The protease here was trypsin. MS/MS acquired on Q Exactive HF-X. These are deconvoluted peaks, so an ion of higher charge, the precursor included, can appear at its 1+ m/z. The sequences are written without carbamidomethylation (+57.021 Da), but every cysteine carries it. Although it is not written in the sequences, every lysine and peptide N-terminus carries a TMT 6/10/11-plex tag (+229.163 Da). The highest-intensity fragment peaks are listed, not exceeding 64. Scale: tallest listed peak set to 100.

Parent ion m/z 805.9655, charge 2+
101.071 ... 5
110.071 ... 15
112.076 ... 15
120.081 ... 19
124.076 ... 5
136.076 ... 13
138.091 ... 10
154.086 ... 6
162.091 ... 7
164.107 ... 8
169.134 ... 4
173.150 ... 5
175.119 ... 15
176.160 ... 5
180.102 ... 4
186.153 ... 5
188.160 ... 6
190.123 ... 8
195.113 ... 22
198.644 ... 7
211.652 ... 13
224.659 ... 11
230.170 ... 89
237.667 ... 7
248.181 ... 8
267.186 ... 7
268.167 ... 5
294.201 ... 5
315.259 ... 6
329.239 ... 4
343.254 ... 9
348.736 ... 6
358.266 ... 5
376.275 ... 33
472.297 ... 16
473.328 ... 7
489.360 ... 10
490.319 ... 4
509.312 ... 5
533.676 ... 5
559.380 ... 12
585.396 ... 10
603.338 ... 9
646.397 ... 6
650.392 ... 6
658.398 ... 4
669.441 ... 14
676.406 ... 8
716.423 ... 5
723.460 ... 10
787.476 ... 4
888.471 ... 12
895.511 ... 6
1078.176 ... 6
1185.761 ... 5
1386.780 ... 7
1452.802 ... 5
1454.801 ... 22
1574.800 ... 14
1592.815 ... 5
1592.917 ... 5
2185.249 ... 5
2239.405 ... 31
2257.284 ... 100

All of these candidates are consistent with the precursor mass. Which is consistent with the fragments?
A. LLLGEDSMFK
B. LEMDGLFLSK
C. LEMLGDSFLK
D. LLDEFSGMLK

Select C (LEMLGDSFLK).

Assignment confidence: 99%
Explained peaks: 120.081 [immonium F]; 230.170 [whole tag]; 315.259 [a1+]; 343.254 [b1+]; 358.266 [y1-H2O+]; 376.275 [y1+]; 472.297 [b2+]; 489.360 [y2+]; 603.338 [b3+]; 716.423 [b4+]; 723.460 [y4+]; 888.471 [b6+]; 895.511 [y6+]